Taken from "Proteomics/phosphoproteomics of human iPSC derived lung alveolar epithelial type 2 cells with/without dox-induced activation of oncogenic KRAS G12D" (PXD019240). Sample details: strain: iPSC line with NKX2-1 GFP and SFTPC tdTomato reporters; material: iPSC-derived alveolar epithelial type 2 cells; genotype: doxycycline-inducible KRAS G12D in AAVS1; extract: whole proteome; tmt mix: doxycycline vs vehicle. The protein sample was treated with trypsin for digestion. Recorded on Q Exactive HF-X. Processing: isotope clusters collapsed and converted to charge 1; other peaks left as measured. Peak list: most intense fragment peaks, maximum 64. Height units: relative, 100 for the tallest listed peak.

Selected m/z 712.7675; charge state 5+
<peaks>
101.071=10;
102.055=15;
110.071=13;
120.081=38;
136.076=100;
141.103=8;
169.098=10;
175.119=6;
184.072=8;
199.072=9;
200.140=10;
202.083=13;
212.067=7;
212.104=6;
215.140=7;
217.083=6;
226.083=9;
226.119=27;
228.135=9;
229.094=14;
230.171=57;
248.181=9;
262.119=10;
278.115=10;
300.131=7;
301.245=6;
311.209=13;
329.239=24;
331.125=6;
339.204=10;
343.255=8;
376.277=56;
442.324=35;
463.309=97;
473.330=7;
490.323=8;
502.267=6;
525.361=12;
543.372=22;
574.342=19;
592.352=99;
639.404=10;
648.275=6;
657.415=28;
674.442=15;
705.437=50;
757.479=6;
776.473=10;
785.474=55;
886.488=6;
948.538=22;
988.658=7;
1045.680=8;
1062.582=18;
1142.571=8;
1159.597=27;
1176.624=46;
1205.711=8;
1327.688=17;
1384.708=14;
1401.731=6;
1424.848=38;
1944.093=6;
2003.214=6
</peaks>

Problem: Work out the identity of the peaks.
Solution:
ion	m/z
y1 +K[TMT6plex]	376.277
y2 +S	463.309
y3 +E	592.352
y4 +L	705.437
y5 +A	776.473
b1 +[TMT6plex]-V	329.239
b2 +I	442.324
b3 +T	543.372
b4 +N	657.415
b5 +Q	785.474
b6 +Y	948.538
b7 +N	1062.582
b8 +N	1176.624
b11 +PAG	1401.731
y3-H2O	574.342
b3-H2O	525.361
b4-H2O	639.404
b8-NH3	1159.597
b10-NH3	1327.688
b11-NH3	1384.708
a1	301.245
a5	757.479
internal PA-CO	141.103
internal PA	169.098
internal SN-H2O	184.072
internal SE-H2O	199.072
internal NI-CO	200.140
internal SN	202.083
internal NP	212.104
internal IT	215.140
internal SE	217.083
internal PAG	226.119
internal NI	228.135
internal NN	229.094
internal NF	262.119
internal YN	278.115
internal NNA	300.131
internal SEN	331.125
internal PAGL	339.204
internal PAGLY	502.267
imm. Q	101.071
imm. E	102.055
imm. F	120.081
imm. Y	136.076
tag ion	230.171

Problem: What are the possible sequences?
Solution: [TMT6plex]-VITNQYNNPAGLYSSENISNFNNALESK[TMT6plex] - confident

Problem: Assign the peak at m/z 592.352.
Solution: The ion y3 accounts for m/z 592.352: the last 3 residues (ESK), charge 1+.

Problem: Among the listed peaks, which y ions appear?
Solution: y1, y2, y3, y4 and y5.